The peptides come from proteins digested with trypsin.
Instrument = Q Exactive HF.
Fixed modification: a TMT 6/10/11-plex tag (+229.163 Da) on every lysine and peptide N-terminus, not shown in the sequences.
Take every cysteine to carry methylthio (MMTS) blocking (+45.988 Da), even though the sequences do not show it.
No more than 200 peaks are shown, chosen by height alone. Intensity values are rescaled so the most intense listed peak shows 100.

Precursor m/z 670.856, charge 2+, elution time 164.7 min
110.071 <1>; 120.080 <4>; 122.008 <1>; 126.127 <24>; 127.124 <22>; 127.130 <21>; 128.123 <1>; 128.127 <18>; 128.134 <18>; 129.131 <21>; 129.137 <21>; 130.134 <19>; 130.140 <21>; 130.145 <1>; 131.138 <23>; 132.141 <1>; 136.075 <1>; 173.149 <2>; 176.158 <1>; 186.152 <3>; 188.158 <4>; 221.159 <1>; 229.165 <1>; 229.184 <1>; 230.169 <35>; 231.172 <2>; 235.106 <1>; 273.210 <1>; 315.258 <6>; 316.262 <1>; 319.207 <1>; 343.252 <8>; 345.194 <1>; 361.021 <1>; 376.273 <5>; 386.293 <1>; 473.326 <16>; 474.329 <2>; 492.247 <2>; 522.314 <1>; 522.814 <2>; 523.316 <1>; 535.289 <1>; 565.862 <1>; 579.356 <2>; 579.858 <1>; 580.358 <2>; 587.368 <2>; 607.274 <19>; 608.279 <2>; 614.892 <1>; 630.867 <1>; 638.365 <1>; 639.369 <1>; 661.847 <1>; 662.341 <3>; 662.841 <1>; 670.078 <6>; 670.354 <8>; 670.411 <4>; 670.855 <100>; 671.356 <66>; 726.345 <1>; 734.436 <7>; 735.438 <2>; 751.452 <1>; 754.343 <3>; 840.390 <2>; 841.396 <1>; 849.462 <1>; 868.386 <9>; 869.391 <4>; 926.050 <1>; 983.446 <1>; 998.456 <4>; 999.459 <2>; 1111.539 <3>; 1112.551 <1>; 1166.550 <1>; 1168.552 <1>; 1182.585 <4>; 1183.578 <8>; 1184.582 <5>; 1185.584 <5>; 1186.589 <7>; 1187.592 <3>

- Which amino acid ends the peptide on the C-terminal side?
  K (lysine).

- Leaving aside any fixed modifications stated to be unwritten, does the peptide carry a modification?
  None.

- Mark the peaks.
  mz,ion
376.273,y1 +K
473.326,y2 +P
587.368,y3 +N
734.436,y4 +F
849.462,y5 +D
998.456,y6 +C
343.252,b1 +L
492.247,b2 +C
607.274,b3 +D
754.343,b4 +F
868.386,b5 +N
315.258,a1
726.345,a4
840.390,a5
661.847,precursor-H2O 2+
662.341,precursor-NH3 2+
670.855,precursor 2+
120.080,F immonium
230.169,whole tag
126.127,reporter
127.124,reporter
127.130,reporter
128.123,reporter
128.127,reporter
128.134,reporter
129.131,reporter
129.137,reporter
130.134,reporter
130.140,reporter
130.145,reporter
131.138,reporter
132.141,reporter isotope
231.172,whole tag isotope
316.262,a1 isotope
474.329,y2 isotope
608.279,b3 isotope
662.841,precursor-NH3 2+ isotope
671.356,precursor 2+ isotope
735.438,y4 isotope
841.396,a5 isotope
869.391,b5 isotope
999.459,y6 isotope

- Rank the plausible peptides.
  LCDFNPK (prob. 99%)

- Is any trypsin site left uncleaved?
  The peptide contains none.

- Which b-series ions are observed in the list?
  b1, b2, b3, b4 and b5.

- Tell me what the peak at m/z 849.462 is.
  That peak, m/z 849.462, is y5: the last 5 residues (DFNPK), charge 1+.

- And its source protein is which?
  Clathrin light chain A (Clta, O08585, Mus musculus), residues 204 to 210 (other genes whose proteins hold it: 3).